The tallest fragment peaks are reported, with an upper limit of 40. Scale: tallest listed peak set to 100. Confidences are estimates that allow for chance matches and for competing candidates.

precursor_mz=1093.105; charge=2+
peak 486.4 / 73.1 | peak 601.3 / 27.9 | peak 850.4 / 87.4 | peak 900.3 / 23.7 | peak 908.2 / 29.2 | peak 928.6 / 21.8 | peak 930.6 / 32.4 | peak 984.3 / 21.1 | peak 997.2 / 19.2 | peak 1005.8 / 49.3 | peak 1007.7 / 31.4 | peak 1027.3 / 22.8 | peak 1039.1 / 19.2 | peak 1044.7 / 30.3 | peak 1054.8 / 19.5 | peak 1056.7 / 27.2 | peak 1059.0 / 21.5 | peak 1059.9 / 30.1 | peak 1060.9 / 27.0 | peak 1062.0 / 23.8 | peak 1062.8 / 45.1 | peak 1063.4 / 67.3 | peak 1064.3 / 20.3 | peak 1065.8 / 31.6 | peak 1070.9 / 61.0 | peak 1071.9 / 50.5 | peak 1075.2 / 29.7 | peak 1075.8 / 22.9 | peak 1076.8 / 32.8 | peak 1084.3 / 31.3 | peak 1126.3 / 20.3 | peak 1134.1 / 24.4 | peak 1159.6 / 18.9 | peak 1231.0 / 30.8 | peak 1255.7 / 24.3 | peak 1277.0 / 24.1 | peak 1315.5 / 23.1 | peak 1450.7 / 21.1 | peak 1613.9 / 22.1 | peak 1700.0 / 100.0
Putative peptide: (+229.16)-RGEK(+42.01)GEVVETVEDVIVR
Estimated probability: 0.99
Chemical formula: C91[13C]4H162N25[15N]O32
Monoisotopic mass: 2184.1953 Da
Intensity explained: 27%
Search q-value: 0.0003
Protein's organism: Homo sapiens
Residues the ladder does not order: R1-E3, K4-E6, V7-E9, T10-E12, V14-R17
Assigned peaks:
peak 486.4 / 73.1 = y_4 | peak 601.3 / 27.9 = y_5 | peak 850.4 / 87.4 = none | peak 900.3 / 23.7 = b_14++ or y_16++ | peak 908.2 / 29.2 = none | peak 928.6 / 21.8 = b_6 | peak 930.6 / 32.4 = y_8 | peak 984.3 / 21.1 = none | peak 997.2 / 19.2 = none | peak 1005.8 / 49.3 = none | peak 1007.7 / 31.4 = none | peak 1027.3 / 22.8 = none | peak 1039.1 / 19.2 = none | peak 1044.7 / 30.3 = none | peak 1054.8 / 19.5 = none | peak 1056.7 / 27.2 = none | peak 1059.0 / 21.5 = none | peak 1059.9 / 30.1 = none | peak 1060.9 / 27.0 = none | peak 1062.0 / 23.8 = none | peak 1062.8 / 45.1 = none | peak 1063.4 / 67.3 = none | peak 1064.3 / 20.3 = none | peak 1065.8 / 31.6 = none | peak 1070.9 / 61.0 = none | peak 1071.9 / 50.5 = none | peak 1075.2 / 29.7 = none | peak 1075.8 / 22.9 = none | peak 1076.8 / 32.8 = none | peak 1084.3 / 31.3 = precursor-H2O++ | peak 1126.3 / 20.3 = none | peak 1134.1 / 24.4 = none | peak 1159.6 / 18.9 = none | peak 1231.0 / 30.8 = none | peak 1255.7 / 24.3 = b_9 | peak 1277.0 / 24.1 = none | peak 1315.5 / 23.1 = none | peak 1450.7 / 21.1 = none | peak 1613.9 / 22.1 = y_14 | peak 1700.0 / 100.0 = b_13

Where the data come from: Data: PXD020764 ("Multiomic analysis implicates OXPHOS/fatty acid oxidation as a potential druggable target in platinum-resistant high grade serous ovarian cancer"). The origin of the sample is Homo sapiens. Recorded for this sample: material: cells; health: high grade serous ovarian cancer; extract: acetyl-lysine peptide enrichment (acetylome); multiplexed conditions: cell line pairs (platinum-sensitive and resistant), carboplatin 8 h, 24 h or vehicle, plus bridge channel. For digestion, trypsin was used. Precursors were fragmented using CID; instrument: Orbitrap Fusion. Expect fragment mass errors of up to 0.5 m/z.